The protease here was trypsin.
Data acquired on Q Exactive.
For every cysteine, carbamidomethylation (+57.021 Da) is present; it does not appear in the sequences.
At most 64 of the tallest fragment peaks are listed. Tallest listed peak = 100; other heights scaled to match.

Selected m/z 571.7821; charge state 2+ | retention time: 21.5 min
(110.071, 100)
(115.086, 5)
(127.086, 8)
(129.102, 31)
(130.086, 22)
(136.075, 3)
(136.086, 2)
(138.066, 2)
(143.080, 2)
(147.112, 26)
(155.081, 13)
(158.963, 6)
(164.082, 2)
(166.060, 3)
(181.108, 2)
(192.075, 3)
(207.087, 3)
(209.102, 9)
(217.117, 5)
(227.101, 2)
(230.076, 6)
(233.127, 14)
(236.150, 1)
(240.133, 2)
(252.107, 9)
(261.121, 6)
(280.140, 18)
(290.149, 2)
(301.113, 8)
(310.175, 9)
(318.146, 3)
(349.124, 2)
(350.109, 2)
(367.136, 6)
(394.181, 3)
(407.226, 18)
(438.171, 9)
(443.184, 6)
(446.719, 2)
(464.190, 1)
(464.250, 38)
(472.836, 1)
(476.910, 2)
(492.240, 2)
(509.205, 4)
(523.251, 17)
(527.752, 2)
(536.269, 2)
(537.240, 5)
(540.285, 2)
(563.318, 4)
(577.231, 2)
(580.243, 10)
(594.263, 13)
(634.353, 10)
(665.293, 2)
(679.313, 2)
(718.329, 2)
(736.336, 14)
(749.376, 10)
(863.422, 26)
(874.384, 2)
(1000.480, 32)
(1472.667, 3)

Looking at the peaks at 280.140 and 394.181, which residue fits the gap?
gap=114.041; residue=asparagine (N); residue mass=114.043

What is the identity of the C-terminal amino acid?
The residue is lysine (K).

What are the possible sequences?
AAHNDAVGPYK
How sure: 99%

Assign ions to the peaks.
mz,ion
110.071,H immonium
115.086,a2
127.086,internal GP-CO
129.102,y1-H2O
130.086,y1-NH3
136.075,Y immonium
143.080,b2
147.112,y1
155.081,internal GP
181.108,internal AH-CO
209.102,internal AH
230.076,internal ND
233.127,internal PY-CO
252.107,internal HN
261.121,internal PY
280.140,b3
301.113,internal NDA
310.175,y2
318.146,internal GPY
367.136,internal HND
394.181,b4
407.226,y3
438.171,internal AHND
464.250,y4
509.205,b5
527.752,y10-NH3++
536.269,y10++
563.318,y5
580.243,b6
634.353,y6
679.313,b7
718.329,b8-H2O
736.336,b8
749.376,y7
863.422,y8
1000.480,y9